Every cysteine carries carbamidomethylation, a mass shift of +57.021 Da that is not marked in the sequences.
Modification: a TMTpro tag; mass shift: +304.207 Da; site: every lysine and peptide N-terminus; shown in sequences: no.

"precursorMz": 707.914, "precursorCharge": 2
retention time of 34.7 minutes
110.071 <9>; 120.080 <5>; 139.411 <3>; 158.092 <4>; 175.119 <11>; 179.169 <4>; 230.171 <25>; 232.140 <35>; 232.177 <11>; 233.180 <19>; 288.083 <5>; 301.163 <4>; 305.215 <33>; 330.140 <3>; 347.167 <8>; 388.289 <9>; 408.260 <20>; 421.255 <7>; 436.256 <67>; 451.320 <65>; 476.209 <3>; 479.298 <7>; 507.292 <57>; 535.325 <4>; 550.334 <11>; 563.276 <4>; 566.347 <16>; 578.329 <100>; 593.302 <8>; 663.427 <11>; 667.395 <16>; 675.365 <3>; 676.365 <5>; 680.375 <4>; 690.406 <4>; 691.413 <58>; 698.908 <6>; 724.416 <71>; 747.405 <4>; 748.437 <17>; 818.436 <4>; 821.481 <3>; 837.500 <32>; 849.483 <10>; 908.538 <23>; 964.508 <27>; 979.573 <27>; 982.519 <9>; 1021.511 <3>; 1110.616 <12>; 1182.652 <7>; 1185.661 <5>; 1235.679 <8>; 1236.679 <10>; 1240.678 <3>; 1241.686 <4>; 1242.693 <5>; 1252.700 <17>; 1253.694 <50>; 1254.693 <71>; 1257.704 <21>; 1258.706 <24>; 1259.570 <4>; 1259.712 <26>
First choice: MAALGTDK
Reliability: 0.50
Could also be: MAAIGTDK, 0.50
Observed mass: 1413.813 Da
Peaks accounted for for the leading candidate: cleaved tag 305.22, a1 408.26, b1 436.26, y1 451.32, a2 479.30, b2 507.29, a3 550.33, y2 566.35, b3 578.33, y3 667.40, b4 691.41, precursor-H2O^2 698.91, y4 724.42, b5 748.44, y5 837.50, b6 849.48, y6 908.54, b7 964.51, y7 979.57

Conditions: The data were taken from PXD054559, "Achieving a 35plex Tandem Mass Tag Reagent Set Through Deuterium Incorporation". The biological material was derived from Homo sapiens. Sample conditions: material: cells. The peptides come from proteins digested with trypsin. Fragmentation used: HCD.